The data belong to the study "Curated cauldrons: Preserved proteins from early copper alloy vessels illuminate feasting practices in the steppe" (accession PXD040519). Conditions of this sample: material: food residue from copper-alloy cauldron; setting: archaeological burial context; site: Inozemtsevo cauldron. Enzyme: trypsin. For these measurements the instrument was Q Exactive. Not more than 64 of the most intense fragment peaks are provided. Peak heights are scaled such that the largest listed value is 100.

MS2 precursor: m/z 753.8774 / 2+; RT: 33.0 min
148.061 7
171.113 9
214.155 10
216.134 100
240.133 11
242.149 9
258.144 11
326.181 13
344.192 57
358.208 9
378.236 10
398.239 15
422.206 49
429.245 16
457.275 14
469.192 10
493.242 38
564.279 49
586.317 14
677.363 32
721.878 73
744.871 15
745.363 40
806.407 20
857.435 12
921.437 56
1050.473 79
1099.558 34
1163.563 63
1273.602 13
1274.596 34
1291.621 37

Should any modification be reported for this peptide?
Yes, the following: oxidation on M11.

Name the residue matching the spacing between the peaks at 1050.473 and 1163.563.
Gap of 113.090 observed, consistent with residue mass 113.084 for leucine or isoleucine (L/I).

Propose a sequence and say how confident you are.
- SKQLEDELAAM[Oxidation]QK [0.99]

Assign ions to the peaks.
y3: 422.206
y4: 493.242
y5: 564.279
y6: 677.363
y7: 806.407
y8: 921.437
y9: 1050.473
y10: 1163.563
y11: 1291.621
b2: 216.134
b3: 344.192
b4: 457.275
b5: 586.317
y2-NH3: 258.144
y3-CH4SO: 358.208
y4-CH4SO: 429.245
y8-CH4SO: 857.435
y10-CH4SO: 1099.558
y11-H2O: 1273.602
y11-NH3: 1274.596
b3-H2O: 326.181
precursor-CH4SO²⁺: 721.878
precursor-H2O²⁺: 744.871
precursor-NH3²⁺: 745.363
internal-QL-CO: 214.155
internal-QL: 242.149

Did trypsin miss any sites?
The sequence shows 1: after K2.

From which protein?
Ras-related protein Rab-13 (JEQ12_000920, A0A836D859), residues 36 to 48.

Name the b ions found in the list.
b2, b3, b4 and b5.